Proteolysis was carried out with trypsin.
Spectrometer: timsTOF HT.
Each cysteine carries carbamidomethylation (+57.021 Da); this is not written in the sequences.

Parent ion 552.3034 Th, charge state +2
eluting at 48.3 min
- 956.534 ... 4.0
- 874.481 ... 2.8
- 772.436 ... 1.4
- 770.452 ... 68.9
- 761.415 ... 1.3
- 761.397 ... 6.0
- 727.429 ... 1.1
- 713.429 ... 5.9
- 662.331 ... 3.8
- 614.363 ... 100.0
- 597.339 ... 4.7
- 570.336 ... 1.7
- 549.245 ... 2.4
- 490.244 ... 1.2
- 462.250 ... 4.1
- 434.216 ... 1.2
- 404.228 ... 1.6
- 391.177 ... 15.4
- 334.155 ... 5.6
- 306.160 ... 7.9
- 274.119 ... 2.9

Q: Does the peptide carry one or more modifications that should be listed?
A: Modifications to report: none.

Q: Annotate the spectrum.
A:
404.228 y(3)
614.363 y(5)
713.429 y(6)
770.452 y(7)
956.534 y(8)
334.155 b(2)
391.177 b(3)
490.244 b(4)
597.339 y(5)-NH3
306.160 a(2)
462.250 a(4)

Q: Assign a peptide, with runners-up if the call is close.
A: FWGVPITQR
Est. probability: 0.99
Alternatives: none close